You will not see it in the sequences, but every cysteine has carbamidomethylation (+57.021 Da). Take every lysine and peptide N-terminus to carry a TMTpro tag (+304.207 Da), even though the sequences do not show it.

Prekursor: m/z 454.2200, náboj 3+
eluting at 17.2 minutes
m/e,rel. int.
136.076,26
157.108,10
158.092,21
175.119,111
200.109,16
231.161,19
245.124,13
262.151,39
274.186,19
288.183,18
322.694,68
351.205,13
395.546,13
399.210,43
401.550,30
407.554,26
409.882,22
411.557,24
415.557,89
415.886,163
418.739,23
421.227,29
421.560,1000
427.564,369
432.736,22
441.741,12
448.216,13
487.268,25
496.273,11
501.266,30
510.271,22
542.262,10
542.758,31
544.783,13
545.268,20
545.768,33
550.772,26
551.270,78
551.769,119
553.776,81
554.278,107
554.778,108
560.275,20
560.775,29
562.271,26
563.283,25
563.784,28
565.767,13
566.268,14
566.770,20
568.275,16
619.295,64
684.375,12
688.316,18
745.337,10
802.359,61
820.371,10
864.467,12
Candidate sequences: {"RGGS[+79.9663]GYHSR": "very high"}
Chemical formula: C47[13C]7H87N18[15N]2O19P | Monoisotopic mass: 1359.6370 Da | Share of listed intensity explained: 50% | Organism: Homo sapiens | Measured neutral mass: 1359.638 Da | Stretches of unproven order: none
What each peak is:
136.076  imm. Y
157.108  y1-H2O
158.092  y1-NH3
175.119  y1
200.109  y3++
231.161  b1++
245.124  y2-NH3
262.151  y2
288.183  b3++
322.694  b4-H3PO4++
351.205  b5-H3PO4++
399.210  y3
421.560  parent-H3PO4+++
432.736  b6-H3PO4++
448.216  parent-H2O+++
501.266  b7-H3PO4++
544.783  b8-H3PO4++
562.271  y4
619.295  y5
688.316  y6-H3PO4
745.337  y7-H3PO4
802.359  y8-H3PO4
864.467  b6-H3PO4

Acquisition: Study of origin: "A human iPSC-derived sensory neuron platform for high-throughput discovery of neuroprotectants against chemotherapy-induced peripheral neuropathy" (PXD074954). Biological source: Homo sapiens. Experimental condition: run type: fraction series; extract: Fe-NTA phosphopeptide enrichment; fraction: 21. The protease here was trypsin. Peptides were fragmented with HCD and the spectra were recorded on Orbitrap Ascend.